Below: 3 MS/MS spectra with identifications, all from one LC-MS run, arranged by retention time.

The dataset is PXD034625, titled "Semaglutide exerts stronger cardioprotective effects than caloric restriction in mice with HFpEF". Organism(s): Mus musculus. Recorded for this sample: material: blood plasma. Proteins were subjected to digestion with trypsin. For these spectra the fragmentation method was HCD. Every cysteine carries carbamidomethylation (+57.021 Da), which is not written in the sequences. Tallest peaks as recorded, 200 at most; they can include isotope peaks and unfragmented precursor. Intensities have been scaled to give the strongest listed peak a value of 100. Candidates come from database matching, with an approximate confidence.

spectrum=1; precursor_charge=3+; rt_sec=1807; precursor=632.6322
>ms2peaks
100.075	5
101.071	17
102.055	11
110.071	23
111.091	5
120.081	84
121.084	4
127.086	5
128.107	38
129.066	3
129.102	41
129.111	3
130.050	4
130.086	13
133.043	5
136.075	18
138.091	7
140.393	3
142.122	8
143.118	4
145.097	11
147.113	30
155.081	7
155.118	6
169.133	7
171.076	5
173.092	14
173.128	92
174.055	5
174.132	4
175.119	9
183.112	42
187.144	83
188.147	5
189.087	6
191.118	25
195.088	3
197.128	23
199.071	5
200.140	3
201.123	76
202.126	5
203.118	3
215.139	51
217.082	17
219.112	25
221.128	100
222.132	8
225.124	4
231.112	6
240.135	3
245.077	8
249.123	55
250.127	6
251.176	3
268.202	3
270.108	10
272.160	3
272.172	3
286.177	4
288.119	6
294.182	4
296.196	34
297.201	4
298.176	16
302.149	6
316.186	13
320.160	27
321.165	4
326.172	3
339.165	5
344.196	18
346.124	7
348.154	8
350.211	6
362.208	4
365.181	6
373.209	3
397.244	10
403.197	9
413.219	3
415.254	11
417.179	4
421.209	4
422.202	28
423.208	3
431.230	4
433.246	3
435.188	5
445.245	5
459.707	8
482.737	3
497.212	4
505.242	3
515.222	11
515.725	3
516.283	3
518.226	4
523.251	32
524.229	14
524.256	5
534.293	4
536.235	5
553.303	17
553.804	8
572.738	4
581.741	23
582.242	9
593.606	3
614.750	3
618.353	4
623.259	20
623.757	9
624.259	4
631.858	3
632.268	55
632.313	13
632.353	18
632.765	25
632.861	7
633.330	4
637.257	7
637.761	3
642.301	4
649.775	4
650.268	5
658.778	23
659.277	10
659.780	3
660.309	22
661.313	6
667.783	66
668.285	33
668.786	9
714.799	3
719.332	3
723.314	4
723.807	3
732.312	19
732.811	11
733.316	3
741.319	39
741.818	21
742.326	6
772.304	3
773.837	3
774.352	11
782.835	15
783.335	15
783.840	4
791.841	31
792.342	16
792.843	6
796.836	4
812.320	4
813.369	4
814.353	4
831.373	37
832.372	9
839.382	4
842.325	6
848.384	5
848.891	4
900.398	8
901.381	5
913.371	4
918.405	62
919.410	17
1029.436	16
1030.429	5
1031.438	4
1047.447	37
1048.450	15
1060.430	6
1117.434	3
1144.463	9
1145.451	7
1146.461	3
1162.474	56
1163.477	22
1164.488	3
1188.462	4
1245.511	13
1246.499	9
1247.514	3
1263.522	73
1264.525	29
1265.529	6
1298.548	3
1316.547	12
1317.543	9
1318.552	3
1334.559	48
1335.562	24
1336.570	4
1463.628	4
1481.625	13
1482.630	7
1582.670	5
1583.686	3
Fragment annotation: 147.11 y1 | 365.18 y2 | 422.20 y3 | 523.25 y4 | 660.31 y5 | 774.35 y6 | 831.37 y7 | 918.41 y8 | 459.71 y8++ | 1047.45 y9 | 524.23 y9++ | 1162.47 y10 | 581.74 y10++ | 1263.52 y11 | 1334.56 y12 | 667.78 y12++ | 1481.63 y13 | 741.32 y13++ | 1582.67 y14 | 791.84 y14++ | 848.38 y15++ | 201.12 b2 | 415.25 b4 | 129.10 y1-H2O | 130.09 y1-NH3 | 348.15 y2-NH3 | 505.24 y4-H2O | 642.30 y5-H2O | 813.37 y7-H2O | 814.35 y7-NH3 | 900.40 y8-H2O | 901.38 y8-NH3 | 1029.44 y9-H2O | 515.22 y9-H2O++ | 1144.46 y10-H2O | 1145.45 y10-NH3 | 572.74 y10-H2O++ | 1245.51 y11-H2O | 1246.50 y11-NH3 | 623.26 y11-H2O++ | 1316.55 y12-H2O | 658.78 y12-H2O++ | 1463.63 y13-H2O | 732.31 y13-H2O++ | 782.84 y14-H2O++ | 839.38 y15-H2O++ | 183.11 b2-H2O | 296.20 b3-H2O | 397.24 b4-H2O | 173.13 a2 | 145.10 internal AT-CO | 155.08 internal AT-H2O | 173.09 internal AT | 187.14 internal TI-CO | 189.09 internal TD-CO | 191.12 internal FA-CO | 197.13 internal TI-H2O | 199.07 internal TD-H2O | 215.14 internal TI | 217.08 internal TD | 219.11 internal FA | 221.13 internal TF-CO | 231.11 internal TF-H2O | 245.08 internal DE | 249.12 internal TF | 270.11 internal ATD-H2O | 288.12 internal ATD | 298.18 internal TIT-H2O | 302.15 internal TFA-H2O | 316.19 internal TIT | 320.16 internal TFA | 344.20 internal ITF-H2O | 346.12 internal TDE | 362.21 internal ITF | 421.21 internal TFAT | 433.25 internal ITFA | 435.19 internal FATD | 102.06 E immonium | 110.07 H immonium | 120.08 F immonium | 121.08 F immonium isotope | 174.13 a2 isotope | 188.15 internal TI-CO isotope | 202.13 b2 isotope | 222.13 internal TF-CO isotope | 250.13 internal TF isotope | 297.20 b3-H2O isotope | 321.17 internal TFA isotope | 423.21 y3 isotope | 515.73 y9-H2O++ isotope | 524.26 y4 isotope | 582.24 y10++ isotope | 623.76 y11-H2O++ isotope | 624.26 y11-H2O++ 2nd isotope | 659.28 y12-H2O++ isotope | 659.78 y12-H2O++ 2nd isotope | 661.31 y5 isotope | 668.29 y12++ isotope | 668.79 y12++ 2nd isotope | 732.81 y13-H2O++ isotope | 733.32 y13-H2O++ 2nd isotope | 741.82 y13++ isotope | 742.33 y13++ 2nd isotope | 783.34 y14-H2O++ isotope | 783.84 y14-H2O++ 2nd isotope | 792.34 y14++ isotope | 792.84 y14++ 2nd isotope | 832.37 y7 isotope | 848.89 y15++ isotope | 919.41 y8 isotope | 1048.45 y9 isotope | 1146.46 y10-NH3 isotope | 1163.48 y10 isotope | 1164.49 y10 2nd isotope | 1264.53 y11 isotope | 1265.53 y11 2nd isotope | 1317.54 y12-H2O isotope | 1318.55 y12-H2O 2nd isotope | 1335.56 y12 isotope | 1336.57 y12 2nd isotope | 1482.63 y13 isotope | 1583.69 y14 isotope
ID: VTITFATDESGNHTGW(+31.99)K
Estimated probability: 90%
Competing matches: -
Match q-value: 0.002
Order not shown by the fragments: V1-T2

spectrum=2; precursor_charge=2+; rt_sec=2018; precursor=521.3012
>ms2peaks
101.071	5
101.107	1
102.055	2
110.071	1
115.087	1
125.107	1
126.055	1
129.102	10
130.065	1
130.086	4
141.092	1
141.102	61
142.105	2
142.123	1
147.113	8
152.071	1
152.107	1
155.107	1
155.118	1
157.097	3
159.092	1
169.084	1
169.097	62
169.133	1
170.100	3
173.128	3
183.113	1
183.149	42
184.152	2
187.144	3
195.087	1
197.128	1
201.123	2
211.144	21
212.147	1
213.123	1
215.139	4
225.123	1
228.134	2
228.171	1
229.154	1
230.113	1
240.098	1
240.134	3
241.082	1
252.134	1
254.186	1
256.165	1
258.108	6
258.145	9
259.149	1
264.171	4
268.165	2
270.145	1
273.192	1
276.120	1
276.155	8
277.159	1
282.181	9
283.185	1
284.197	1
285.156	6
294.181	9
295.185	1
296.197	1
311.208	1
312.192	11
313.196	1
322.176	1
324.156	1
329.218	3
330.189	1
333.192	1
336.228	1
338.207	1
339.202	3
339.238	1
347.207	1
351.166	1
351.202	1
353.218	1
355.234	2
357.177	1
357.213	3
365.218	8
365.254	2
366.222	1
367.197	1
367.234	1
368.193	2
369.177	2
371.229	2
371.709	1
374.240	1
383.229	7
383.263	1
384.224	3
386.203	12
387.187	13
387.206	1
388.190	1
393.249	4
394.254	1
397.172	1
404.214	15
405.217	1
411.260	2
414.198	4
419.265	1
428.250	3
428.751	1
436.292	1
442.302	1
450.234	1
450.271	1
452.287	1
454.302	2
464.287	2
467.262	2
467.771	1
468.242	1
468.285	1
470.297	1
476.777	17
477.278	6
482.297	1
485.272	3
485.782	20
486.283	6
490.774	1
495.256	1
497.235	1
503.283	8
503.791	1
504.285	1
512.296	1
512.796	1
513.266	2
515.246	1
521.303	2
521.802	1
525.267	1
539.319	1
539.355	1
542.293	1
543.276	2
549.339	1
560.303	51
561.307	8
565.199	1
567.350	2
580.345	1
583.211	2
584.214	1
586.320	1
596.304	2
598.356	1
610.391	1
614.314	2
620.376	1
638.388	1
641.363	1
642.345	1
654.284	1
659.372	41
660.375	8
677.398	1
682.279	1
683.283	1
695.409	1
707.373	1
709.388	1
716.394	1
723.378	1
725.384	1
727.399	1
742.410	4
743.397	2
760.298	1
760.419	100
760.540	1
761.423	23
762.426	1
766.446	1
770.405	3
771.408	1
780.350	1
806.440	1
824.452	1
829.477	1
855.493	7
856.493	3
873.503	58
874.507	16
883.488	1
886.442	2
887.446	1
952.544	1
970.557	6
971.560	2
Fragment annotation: 147.11 y1 | 276.16 y2 | 404.21 y3 | 503.28 y4 | 560.30 y5 | 659.37 y6 | 330.19 y6++ | 760.42 y7 | 873.50 y8 | 970.56 y9 | 485.78 y9++ | 169.10 b2 | 282.18 b3 | 383.23 b4 | 482.30 b5 | 539.32 b6 | 638.39 b7 | 766.45 b8 | 129.10 y1-H2O | 130.09 y1-NH3 | 258.15 y2-H2O | 386.20 y3-H2O | 387.19 y3-NH3 | 485.27 y4-H2O | 542.29 y5-H2O | 543.28 y5-NH3 | 641.36 y6-H2O | 642.35 y6-NH3 | 742.41 y7-H2O | 743.40 y7-NH3 | 371.71 y7-H2O++ | 855.49 y8-H2O | 428.25 y8-H2O++ | 952.54 y9-H2O | 476.78 y9-H2O++ | 264.17 b3-H2O | 365.22 b4-H2O | 464.29 b5-H2O | 620.38 b7-H2O | 141.10 a2 | 254.19 a3 | 355.23 a4 | 454.30 a5 | 610.39 a7 | 512.30 parent-H2O++ | 521.30 parent++ | 157.10 internal VG | 173.13 internal TV-CO | 183.11 internal TV-H2O | 183.15 internal PL-CO | 187.14 internal LT-CO | 197.13 internal LT-H2O | 201.12 internal TV | 211.14 internal PL | 215.14 internal LT | 228.13 internal VQ | 230.11 internal QE-CO | 240.10 internal QE-H2O | 256.17 internal VGV | 258.11 internal QE | 285.16 internal GVQ | 294.18 internal PLT-H2O | 312.19 internal PLT | 357.18 internal VQE | 357.21 internal TVGV | 371.23 internal LTVG | 384.22 internal VGVQ | 411.26 internal PLTV | 414.20 internal GVQE | 567.35 internal PLTVGV | 101.07 Q immonium | 101.11 K immonium | 102.06 E immonium | 142.11 a2 isotope | 170.10 b2 isotope | 184.15 internal PL-CO isotope | 212.15 internal PL isotope | 259.15 y2-H2O isotope | 277.16 y2 isotope | 283.19 b3 isotope | 295.19 internal PLT-H2O isotope | 313.20 internal PLT isotope | 366.22 b4-H2O isotope | 387.21 y3-H2O isotope | 388.19 y3-NH3 isotope | 405.22 y3 isotope | 428.75 y8-H2O++ isotope | 477.28 y9-H2O++ isotope | 486.28 y9++ isotope | 504.29 y4 isotope | 512.80 parent-H2O++ isotope | 521.80 parent++ isotope | 561.31 y5 isotope | 660.38 y6 isotope | 761.42 y7 isotope | 762.43 y7 2nd isotope | 856.49 y8-H2O isotope | 874.51 y8 isotope | 971.56 y9 isotope
ID: APLTVGVQEK
Estimated probability: 99%
Competing matches: -
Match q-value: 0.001
Order not shown by the fragments: none

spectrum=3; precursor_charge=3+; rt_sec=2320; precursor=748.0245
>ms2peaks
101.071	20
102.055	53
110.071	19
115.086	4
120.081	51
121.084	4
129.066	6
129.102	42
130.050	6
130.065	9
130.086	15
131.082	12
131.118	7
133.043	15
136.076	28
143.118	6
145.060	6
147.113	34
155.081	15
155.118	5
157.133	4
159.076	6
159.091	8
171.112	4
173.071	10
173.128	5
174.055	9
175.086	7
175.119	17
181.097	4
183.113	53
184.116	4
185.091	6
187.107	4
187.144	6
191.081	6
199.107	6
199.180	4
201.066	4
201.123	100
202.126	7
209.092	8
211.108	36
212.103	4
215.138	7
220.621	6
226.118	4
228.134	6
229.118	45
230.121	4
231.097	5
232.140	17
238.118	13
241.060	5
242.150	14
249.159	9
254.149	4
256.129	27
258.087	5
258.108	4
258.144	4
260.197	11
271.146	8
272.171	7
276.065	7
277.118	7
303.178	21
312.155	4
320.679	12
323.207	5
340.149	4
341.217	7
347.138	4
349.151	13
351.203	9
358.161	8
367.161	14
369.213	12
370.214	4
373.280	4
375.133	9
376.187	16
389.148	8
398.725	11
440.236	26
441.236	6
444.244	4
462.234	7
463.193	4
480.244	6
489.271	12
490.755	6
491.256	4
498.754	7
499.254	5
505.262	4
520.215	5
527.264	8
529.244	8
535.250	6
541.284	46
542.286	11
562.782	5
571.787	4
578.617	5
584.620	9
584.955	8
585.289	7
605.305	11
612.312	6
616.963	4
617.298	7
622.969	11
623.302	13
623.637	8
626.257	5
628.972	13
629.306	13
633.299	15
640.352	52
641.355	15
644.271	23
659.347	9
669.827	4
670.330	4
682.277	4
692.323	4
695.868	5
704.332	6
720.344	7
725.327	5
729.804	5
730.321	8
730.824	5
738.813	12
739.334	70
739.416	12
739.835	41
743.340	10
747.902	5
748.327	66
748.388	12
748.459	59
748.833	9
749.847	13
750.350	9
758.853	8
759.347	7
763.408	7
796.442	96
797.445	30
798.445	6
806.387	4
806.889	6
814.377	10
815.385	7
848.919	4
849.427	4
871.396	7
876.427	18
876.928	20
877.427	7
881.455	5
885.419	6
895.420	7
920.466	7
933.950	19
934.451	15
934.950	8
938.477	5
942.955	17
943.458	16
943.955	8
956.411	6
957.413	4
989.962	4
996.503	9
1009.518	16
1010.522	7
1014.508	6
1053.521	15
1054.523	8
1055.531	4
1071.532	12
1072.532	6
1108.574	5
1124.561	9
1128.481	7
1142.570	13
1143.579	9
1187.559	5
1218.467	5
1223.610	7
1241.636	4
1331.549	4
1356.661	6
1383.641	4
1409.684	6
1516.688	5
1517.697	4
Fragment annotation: 175.12 y1 | 232.14 y2 | 303.18 y3 | 440.24 y4 | 220.62 y4++ | 541.28 y5 | 271.15 y5++ | 640.35 y6 | 320.68 y6++ | 739.42 y7 | 796.44 y8 | 398.73 y8++ | 1014.51 y9 | 1071.53 y10 | 1142.57 y11 | 571.79 y11++ | 1241.64 y12 | 1356.66 y13 | 1516.69 y14 | 758.85 y14++ | 942.96 y18++ | 628.97 y18+++ | 229.12 b2 | 358.16 b3 | 996.50 y9-H2O | 498.75 y9-H2O++ | 1053.52 y10-H2O | 527.26 y10-H2O++ | 1124.56 y11-H2O | 562.78 y11-H2O++ | 612.31 y12-H2O++ | 669.83 y13-H2O++ | 749.85 y14-H2O++ | 806.39 y15-H2O++ | 885.42 y17-H2O++ | 933.95 y18-H2O++ | 211.11 b2-H2O | 340.15 b3-H2O | 102.06 a1 | 201.12 a2 | 101.07 internal AG-CO | 129.07 internal AG | 131.08 internal GT-CO | 143.12 internal VA-CO | 155.08 internal PG | 159.08 internal GT | 171.11 internal VA | 187.14 internal TL-CO | 215.14 internal TL | 228.13 internal VAG | 238.12 internal PGT-H2O | 256.13 internal PGT | 276.07 internal CD | 347.14 internal AGW(+31.99) | 369.21 internal PGTL | 375.13 internal CDV | 389.15 internal LCD | 529.24 internal PGTLC | 644.27 internal PGTLCD | 110.07 H immonium | 133.04 C(cam) immonium | 159.09 W immonium | 202.13 a2 isotope | 230.12 b2 isotope | 370.21 internal PGTL isotope | 441.24 y4 isotope | 499.25 y9-H2O++ isotope | 542.29 y5 isotope | 629.31 y18+++ isotope | 641.36 y6 isotope | 670.33 y13-H2O++ isotope | 750.35 y14-H2O++ isotope | 797.45 y8 isotope | 798.45 y8 2nd isotope | 806.89 y15-H2O++ isotope | 934.45 y18-H2O++ isotope | 934.95 y18-H2O++ 2nd isotope | 943.46 y18++ isotope | 943.96 y18++ 2nd isotope | 1054.52 y10-H2O isotope | 1055.53 y10-H2O 2nd isotope | 1072.53 y10 isotope | 1143.58 y11 isotope | 1517.70 y14 isotope
ID: EVEPGTLCDVAGW(+31.99)GVVTHAGR
Estimated probability: 90%
Competing matches: -
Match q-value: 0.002
Order not shown by the fragments: E1-V2, P4-L7